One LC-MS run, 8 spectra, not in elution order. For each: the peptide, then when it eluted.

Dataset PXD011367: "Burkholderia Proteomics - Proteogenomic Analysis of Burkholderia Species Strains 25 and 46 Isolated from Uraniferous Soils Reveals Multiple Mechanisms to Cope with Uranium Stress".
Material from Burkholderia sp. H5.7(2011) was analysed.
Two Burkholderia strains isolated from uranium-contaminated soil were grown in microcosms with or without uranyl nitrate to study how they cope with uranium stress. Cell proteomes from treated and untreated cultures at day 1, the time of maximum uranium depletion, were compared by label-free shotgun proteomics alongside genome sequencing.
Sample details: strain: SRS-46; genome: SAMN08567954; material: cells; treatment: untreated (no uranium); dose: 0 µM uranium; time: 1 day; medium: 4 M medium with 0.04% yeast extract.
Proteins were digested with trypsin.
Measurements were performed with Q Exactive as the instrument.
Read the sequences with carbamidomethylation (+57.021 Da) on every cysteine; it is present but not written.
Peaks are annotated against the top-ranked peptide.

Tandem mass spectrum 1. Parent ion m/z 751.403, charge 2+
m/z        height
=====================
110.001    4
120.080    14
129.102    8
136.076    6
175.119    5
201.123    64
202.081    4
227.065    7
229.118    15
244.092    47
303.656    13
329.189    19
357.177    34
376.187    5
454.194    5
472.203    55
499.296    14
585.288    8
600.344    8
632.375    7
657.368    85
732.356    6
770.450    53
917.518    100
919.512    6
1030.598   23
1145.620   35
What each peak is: [(120.080, "immonium F"), (175.119, "y(1)"), (201.123, "a(2)"), (229.118, "b(2)"), (244.092, "internal QD"), (329.189, "y(3)"), (357.177, "b(3)"), (376.187, "internal DIF"), (454.194, "b(4)-H2O"), (472.203, "b(4)"), (499.296, "y(5)"), (585.288, "b(5)"), (600.344, "y(6)"), (657.368, "y(7)"), (732.356, "b(6)"), (770.450, "y(8)"), (917.518, "y(9)"), (1030.598, "y(10)"), (1145.620, "y(11)")]
Candidate: DIQDIFLGTGLGPR (confident)
Elution time: 53.0 minutes

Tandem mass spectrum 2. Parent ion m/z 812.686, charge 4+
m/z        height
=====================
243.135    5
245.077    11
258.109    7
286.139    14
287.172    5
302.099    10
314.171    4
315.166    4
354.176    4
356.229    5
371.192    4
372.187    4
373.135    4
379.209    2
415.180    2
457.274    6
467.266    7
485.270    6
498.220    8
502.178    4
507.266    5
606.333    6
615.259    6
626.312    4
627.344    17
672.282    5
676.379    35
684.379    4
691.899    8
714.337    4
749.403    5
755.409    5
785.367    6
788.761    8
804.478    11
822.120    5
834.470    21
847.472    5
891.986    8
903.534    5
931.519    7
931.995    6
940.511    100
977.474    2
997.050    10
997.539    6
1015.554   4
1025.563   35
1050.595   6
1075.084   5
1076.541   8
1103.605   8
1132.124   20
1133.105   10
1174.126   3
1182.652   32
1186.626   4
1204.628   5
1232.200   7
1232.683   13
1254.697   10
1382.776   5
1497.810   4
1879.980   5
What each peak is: [(243.135, "internal EL"), (245.077, "internal DE"), (258.109, "internal EGA"), (286.139, "b(3)"), (302.099, "internal DEG"), (314.171, "internal AEL"), (315.166, "internal EKG"), (371.192, "internal GAEL"), (373.135, "internal DEGA"), (379.209, "y(3)"), (415.180, "b(4)"), (498.220, "internal PDGVE"), (626.312, "internal PDGVEK"), (627.344, "y(17)+++"), (672.282, "b(7)"), (676.379, "y(6)"), (691.899, "y(12)++"), (785.367, "b(8)"), (788.761, "y(23)+++"), (804.478, "y(7)"), (834.470, "y(15)++"), (891.986, "y(16)++"), (903.534, "y(8)"), (931.519, "y(17)-H2O++"), (931.995, "y(17)-NH3++"), (940.511, "y(17)++"), (997.050, "y(18)++"), (1025.563, "y(19)++"), (1050.595, "y(9)"), (1075.084, "y(20)++"), (1103.605, "y(21)++"), (1132.124, "y(22)++"), (1174.126, "y(23)-NH3++"), (1182.652, "y(23)++"), (1254.697, "y(11)"), (1382.776, "y(12)"), (1879.980, "y(17)")]
Candidate: GIDEGAELVTGGVGLPDGVEKGFFVKPTVFGR (confident)
Elution time: 52.8 minutes

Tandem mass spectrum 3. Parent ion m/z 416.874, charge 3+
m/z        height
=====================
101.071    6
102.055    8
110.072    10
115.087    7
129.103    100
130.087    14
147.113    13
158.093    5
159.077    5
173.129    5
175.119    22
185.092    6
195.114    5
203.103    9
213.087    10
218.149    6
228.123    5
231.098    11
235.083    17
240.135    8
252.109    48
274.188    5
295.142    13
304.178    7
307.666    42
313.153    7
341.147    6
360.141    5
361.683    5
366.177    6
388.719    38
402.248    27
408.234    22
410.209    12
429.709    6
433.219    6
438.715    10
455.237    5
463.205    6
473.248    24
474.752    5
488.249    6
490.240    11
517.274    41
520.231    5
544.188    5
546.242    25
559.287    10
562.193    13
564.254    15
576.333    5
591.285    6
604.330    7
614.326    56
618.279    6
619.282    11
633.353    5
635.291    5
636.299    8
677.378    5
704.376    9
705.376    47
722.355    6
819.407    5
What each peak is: [(101.071, "immonium Q"), (110.072, "immonium H"), (158.093, "y(1)-NH3"), (175.119, "y(1)"), (235.083, "b(2)-NH3"), (252.109, "b(2)"), (274.188, "y(2)"), (307.666, "y(5)++"), (313.153, "internal PGGT"), (341.147, "internal PDQ"), (402.248, "y(3)"), (463.205, "b(5)"), (517.274, "y(4)"), (546.242, "b(6)-H2O"), (564.254, "b(6)"), (614.326, "y(5)"), (635.291, "b(7)")]
Candidate: NHPGGTAPDQVR (confident)
Elution time: 17.9 minutes

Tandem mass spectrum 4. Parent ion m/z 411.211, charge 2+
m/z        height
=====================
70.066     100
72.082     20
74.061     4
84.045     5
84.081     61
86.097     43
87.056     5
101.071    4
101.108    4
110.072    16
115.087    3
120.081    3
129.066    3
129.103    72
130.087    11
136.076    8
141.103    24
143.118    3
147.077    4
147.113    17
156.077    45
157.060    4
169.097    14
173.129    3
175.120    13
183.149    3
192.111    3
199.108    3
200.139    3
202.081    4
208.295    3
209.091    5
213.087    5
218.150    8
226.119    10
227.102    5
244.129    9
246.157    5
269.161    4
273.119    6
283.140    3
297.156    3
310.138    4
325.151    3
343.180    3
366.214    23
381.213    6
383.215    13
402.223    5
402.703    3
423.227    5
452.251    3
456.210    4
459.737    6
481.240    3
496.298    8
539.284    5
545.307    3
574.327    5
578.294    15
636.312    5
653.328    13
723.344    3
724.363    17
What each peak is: [(70.066, "immonium P"), (84.081, "immonium K-NH3"), (86.097, "immonium L/I"), (101.108, "a(1)"), (110.072, "immonium H"), (156.077, "y(1)"), (226.119, "b(2)-H2O"), (227.102, "b(2)-NH3"), (244.129, "b(2)"), (269.161, "y(2)"), (310.138, "internal PDP"), (366.214, "y(3)"), (402.703, "p-NH3++"), (423.227, "internal PDPL"), (456.210, "b(4)"), (481.240, "y(4)"), (578.294, "y(5)")]
Candidate: KDPDPLH (confident)
Elution time: 19.8 minutes

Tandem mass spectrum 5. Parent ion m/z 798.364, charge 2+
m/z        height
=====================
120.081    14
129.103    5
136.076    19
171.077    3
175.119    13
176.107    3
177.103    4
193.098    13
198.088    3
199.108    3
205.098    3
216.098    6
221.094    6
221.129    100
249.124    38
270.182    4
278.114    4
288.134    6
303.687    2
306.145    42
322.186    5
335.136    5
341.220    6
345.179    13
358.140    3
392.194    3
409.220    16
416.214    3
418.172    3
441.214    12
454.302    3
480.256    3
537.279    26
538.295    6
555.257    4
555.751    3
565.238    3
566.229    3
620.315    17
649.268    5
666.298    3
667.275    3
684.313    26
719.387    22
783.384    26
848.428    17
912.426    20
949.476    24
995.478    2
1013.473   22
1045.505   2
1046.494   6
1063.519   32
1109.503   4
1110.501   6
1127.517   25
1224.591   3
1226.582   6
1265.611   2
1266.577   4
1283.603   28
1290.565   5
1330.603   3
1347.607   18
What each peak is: [(120.081, "immonium F"), (136.076, "immonium Y"), (175.119, "y(1)"), (177.103, "internal FG-CO"), (193.098, "internal GY-CO"), (198.088, "internal NT-H2O"), (205.098, "internal FG"), (216.098, "internal NT"), (221.094, "internal GY"), (221.129, "a(2)"), (249.124, "b(2)"), (278.114, "internal YN"), (288.134, "b(3)-H2O"), (306.145, "b(3)"), (322.186, "y(2)"), (335.136, "internal GYN"), (392.194, "y(7)++"), (409.220, "y(3)"), (480.256, "y(4)"), (537.279, "y(5)"), (555.257, "y(10)-H2O++"), (555.751, "y(10)-NH3++"), (565.238, "b(5)-H2O"), (566.229, "b(5)-NH3"), (620.315, "y(6)-CH4SO"), (667.275, "b(6)-NH3"), (684.313, "y(6)"), (719.387, "y(7)-CH4SO"), (783.384, "y(7)"), (848.428, "y(8)-CH4SO"), (949.476, "y(9)-CH4SO"), (1013.473, "y(9)"), (1063.519, "y(10)-CH4SO"), (1109.503, "y(10)-H2O"), (1127.517, "y(10)"), (1226.582, "y(11)-CH4SO"), (1283.603, "y(12)-CH4SO"), (1347.607, "y(12)")]
Candidate: TFGYNTEVM[Oxidation]GASFR (confident)
Elution time: 36.9 minutes

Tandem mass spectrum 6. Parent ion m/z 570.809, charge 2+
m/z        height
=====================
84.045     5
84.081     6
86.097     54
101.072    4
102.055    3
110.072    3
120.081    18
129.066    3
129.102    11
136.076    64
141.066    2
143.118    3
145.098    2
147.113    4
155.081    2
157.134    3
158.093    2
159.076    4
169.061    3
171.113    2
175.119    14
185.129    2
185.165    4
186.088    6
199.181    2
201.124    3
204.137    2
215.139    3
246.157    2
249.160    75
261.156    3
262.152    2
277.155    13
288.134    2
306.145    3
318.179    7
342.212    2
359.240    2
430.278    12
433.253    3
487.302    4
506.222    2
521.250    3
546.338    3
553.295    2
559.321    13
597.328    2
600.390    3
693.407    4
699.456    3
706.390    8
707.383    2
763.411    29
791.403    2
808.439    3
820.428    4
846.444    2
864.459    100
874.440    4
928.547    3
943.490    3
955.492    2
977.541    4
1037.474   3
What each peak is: [(84.045, "immonium E-H2O"), (86.097, "immonium L/I"), (102.055, "immonium E"), (120.081, "immonium F"), (136.076, "immonium Y"), (141.066, "internal TG-H2O"), (157.134, "internal AL-CO"), (158.093, "y(1)-NH3"), (159.076, "internal TG"), (175.119, "y(1)"), (185.129, "internal AL"), (215.139, "internal IT"), (246.157, "y(2)"), (249.160, "a(2)"), (277.155, "b(2)"), (288.134, "internal TGF-H2O"), (306.145, "internal TGF"), (342.212, "y(3)-NH3"), (359.240, "y(3)"), (430.278, "y(4)"), (559.321, "y(5)"), (706.390, "y(6)"), (763.411, "y(7)"), (846.444, "y(8)-H2O"), (864.459, "y(8)"), (977.541, "y(9)")]
Candidate: YITGFEALAR (confident)
Elution time: 39.8 minutes

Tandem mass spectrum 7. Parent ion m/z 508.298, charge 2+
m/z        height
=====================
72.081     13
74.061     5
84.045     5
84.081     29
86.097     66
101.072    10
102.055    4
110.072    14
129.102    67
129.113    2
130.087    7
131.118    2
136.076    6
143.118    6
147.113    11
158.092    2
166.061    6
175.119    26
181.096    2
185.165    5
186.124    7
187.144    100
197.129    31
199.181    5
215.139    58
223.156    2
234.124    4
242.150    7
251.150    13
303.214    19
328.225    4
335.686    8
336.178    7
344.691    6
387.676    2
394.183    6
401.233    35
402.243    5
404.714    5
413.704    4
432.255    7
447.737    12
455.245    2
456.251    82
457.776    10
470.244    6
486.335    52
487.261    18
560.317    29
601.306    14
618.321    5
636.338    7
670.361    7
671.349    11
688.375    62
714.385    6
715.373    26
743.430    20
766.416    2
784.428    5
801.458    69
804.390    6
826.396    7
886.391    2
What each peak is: [(74.061, "a(1)"), (84.045, "immonium E-H2O"), (84.081, "immonium K-NH3"), (86.097, "immonium L/I"), (101.072, "immonium Q"), (102.055, "immonium E"), (129.113, "immonium R"), (158.092, "y(1)-NH3"), (175.119, "y(1)"), (187.144, "a(2)"), (197.129, "b(2)-H2O"), (215.139, "b(2)"), (242.150, "internal IQ"), (303.214, "y(2)"), (328.225, "b(3)"), (335.686, "y(5)-H2O++"), (336.178, "y(5)-NH3++"), (344.691, "y(5)++"), (401.233, "y(6)++"), (432.255, "y(3)"), (457.776, "y(7)++"), (560.317, "y(4)"), (670.361, "y(5)-H2O"), (671.349, "y(5)-NH3"), (688.375, "y(5)"), (784.428, "y(6)-NH3"), (801.458, "y(6)")]
Candidate: TLIQQEKR (confident)
Elution time: 18.6 minutes

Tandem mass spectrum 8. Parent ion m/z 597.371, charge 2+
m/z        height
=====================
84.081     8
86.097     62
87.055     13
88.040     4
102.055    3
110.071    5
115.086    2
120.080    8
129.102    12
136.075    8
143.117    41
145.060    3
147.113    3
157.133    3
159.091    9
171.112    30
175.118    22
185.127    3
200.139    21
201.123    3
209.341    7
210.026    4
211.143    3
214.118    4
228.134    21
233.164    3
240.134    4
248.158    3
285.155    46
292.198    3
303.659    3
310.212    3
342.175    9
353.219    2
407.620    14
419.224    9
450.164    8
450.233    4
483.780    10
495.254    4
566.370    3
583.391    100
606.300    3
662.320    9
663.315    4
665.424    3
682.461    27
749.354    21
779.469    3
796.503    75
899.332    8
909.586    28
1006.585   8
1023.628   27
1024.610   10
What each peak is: [(86.097, "immonium L/I"), (87.055, "immonium N"), (143.117, "a(2)"), (171.112, "b(2)"), (175.118, "y(1)"), (200.139, "internal NL-CO"), (211.143, "internal PL"), (214.118, "internal VN"), (228.134, "internal NL"), (285.155, "b(3)"), (292.198, "y(5)++"), (310.212, "internal VPL"), (342.175, "internal NLN"), (495.254, "b(5)-NH3"), (566.370, "y(5)-NH3"), (583.391, "y(5)"), (682.461, "y(6)"), (779.469, "y(7)-NH3"), (796.503, "y(7)"), (909.586, "y(8)"), (1023.628, "y(9)")]
Candidate: AVNLNVPLVVR (confident)
Elution time: 42.8 minutes